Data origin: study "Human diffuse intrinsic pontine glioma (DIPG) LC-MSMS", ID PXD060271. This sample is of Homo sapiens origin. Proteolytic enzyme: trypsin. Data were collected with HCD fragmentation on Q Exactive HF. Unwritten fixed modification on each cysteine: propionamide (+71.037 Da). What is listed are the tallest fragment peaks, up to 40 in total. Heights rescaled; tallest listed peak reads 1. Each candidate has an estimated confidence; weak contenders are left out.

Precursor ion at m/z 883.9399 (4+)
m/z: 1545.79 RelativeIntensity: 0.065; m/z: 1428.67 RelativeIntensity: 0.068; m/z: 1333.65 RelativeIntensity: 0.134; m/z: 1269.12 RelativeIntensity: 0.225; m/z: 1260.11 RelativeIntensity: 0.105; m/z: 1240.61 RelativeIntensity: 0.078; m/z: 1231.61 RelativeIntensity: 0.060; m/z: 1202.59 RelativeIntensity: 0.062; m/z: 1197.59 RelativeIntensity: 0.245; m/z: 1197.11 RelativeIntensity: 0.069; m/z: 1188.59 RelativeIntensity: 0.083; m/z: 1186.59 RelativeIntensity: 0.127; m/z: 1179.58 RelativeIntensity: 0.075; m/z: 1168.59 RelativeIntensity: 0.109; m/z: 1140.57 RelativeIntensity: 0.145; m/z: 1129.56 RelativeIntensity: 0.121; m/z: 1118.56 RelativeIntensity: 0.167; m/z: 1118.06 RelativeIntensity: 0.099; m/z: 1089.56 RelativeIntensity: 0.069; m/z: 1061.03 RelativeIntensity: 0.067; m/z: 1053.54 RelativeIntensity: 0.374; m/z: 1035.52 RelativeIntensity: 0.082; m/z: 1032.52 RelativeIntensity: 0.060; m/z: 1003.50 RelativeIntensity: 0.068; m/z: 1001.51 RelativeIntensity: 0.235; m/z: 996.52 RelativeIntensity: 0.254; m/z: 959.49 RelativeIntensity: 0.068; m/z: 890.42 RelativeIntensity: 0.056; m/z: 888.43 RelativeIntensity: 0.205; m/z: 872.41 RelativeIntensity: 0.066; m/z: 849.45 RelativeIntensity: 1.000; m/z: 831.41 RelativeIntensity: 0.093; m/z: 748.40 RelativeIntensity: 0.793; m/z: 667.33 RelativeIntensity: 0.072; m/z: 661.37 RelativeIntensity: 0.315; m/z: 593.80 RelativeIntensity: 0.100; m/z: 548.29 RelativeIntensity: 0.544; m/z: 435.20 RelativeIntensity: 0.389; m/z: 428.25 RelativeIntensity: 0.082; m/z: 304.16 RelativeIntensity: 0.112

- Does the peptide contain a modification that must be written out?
  No, nothing to report.

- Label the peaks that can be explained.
  304.16 is y2 | 428.25 is b4 | 435.20 is y3 | 548.29 is y4 | 593.80 is b11²⁺ | 661.37 is y5 | 667.33 is b12²⁺ | 748.40 is y6 | 831.41 is b7 | 849.45 is y7 | 888.43 is b8 | 996.52 is y8 | 1001.51 is b9 | 1032.52 is b18²⁺ | 1053.54 is y9 | 1061.03 is b19²⁺ | 1118.06 is b21²⁺ | 1118.56 is b21²⁺ 13C | 1129.56 is b10 | 1140.57 is y10 | 1179.58 is y11-H2O | 1186.59 is b11 | 1197.59 is y11 | 1202.59 is y23²⁺ | 1240.61 is b24²⁺ | 1260.11 is b25-H2O²⁺ | 1269.12 is b25²⁺ | 1333.65 is b12

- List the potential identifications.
  KLADQCTGLQGFLVFHSFGGGTGSGFTSLLMER, 99%